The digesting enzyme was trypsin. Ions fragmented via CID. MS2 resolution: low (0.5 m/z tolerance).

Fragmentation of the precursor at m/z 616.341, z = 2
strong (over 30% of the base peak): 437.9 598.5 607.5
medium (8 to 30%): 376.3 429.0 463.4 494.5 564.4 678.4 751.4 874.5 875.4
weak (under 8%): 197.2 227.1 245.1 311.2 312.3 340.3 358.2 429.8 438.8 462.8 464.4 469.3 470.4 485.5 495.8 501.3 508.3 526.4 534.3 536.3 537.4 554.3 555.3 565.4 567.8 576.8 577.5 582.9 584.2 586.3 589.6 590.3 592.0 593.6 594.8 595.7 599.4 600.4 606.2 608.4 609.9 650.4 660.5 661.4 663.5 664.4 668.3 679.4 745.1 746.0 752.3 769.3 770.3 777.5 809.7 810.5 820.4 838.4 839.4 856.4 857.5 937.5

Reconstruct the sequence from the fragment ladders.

Since the precursor at m/z 616.341 has charge 2+, its neutral mass is 1230.667 Da.

From the C-terminus, the y series, with water plus one proton (19.018) as its origin:
y1 376.3: +357.3 = K(+229.16)
y2 463.4: +87.1 = S
y3 564.4: +101.0 = T
y4 678.4: +114.0 = N
y5 777.5: +99.1 = V
y6 874.5: +97.0 = P
Interval from the last y ion to the full peptide (MH+): 357.2 = tentatively K(+229.16)

b ions, from the N-terminus, starting at a proton (1.007):
b2 245.1: +244.1 = a gap that fits D + E, or F + P, or L/I + M, or M(+15.99) + P (order open)
b3 358.2: +113.1 = L/I
b5 554.3: +196.1 = a gap that fits P + V (order open)
b6 668.3: +114.0 = N
b7 769.3: +101.0 = T
b8 856.4: +87.1 = S
Final b -> MH+ less water: 357.3 = K(+229.16)

Reading, N- to C-terminus: <gap 244.1>LPVNTSK[TMT6plex] (unresolved stretches are given as masses). L is written for L/I.

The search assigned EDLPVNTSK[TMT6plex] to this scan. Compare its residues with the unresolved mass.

ED accounts for the 244.1 gap (calc. 244.070).
Total: 1230.666 Da calculated, 1230.667 Da from the precursor.

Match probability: 99%
Fragment annotation:
b2	245.1
b3	358.2
y1	376.3
y6-18(2+)	429.0
y6(2+)	437.9
y2	463.4
y2 13C	464.4
y7(2+)	494.5
b5-18	536.3
b5-18 13C	537.4
b5	554.3
b5 13C	555.3
y3	564.4
y3 13C	565.4
parent-18(2+)	607.5
y4-18	660.5
b6	668.3
y4	678.4
y4 13C	679.4
b7-18	751.4
b7	769.3
b7 13C	770.3
y5	777.5
b8	856.4
y6	874.5
y6 13C	875.4